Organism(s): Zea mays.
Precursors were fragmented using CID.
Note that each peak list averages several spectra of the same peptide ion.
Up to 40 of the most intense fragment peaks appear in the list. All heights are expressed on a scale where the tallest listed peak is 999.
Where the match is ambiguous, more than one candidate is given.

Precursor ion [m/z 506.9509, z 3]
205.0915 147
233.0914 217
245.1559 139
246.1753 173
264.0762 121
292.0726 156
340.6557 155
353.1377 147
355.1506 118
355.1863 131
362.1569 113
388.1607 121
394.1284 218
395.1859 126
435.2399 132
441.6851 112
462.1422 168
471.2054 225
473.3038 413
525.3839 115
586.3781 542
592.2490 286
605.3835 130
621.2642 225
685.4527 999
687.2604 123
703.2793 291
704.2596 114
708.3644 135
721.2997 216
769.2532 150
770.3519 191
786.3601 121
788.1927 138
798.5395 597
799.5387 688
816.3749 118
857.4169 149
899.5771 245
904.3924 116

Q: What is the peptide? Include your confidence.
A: TMC(+57.02)NITIVLNIVK
Conf.: 99%

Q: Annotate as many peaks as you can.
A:
205.0915,a2
233.0914,b2
246.1753,y2
264.0762,internal MC(+57.02)-CO
292.0726,internal MC(+57.02)
388.1607,internal C(+57.02)NI
473.3038,y4
586.3781,y5
685.4527,y6
703.2793,b6-H2O
704.2596,b6-NH3
721.2997,b6
798.5395,y7
816.3749,b7-H2O
899.5771,y8

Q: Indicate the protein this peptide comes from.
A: Large ribosomal subunit protein uL22c (rpl22, P06589), residues 133 to 145.